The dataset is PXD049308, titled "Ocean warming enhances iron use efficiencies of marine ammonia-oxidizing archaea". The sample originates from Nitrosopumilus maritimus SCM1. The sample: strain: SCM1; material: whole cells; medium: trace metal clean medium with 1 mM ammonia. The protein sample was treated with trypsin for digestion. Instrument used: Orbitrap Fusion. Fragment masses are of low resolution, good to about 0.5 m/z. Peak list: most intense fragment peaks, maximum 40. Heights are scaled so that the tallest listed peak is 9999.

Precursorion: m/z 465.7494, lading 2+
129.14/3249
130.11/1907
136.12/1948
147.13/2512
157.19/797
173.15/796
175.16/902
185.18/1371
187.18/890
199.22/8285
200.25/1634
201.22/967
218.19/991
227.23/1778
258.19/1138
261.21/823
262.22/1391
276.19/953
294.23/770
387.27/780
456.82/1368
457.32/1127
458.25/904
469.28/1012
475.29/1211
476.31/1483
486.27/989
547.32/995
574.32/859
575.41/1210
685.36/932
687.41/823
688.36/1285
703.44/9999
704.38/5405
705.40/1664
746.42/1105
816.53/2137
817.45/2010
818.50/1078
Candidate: EIQNAVEK (0.70)
Measured neutral mass: 929.484 Da
Peak identities:
  129.14 y1-H2O
  147.13 y1
  456.82 precursor-H2O^2
  688.36 y6
  258.19 y2-H2O
  276.19 y2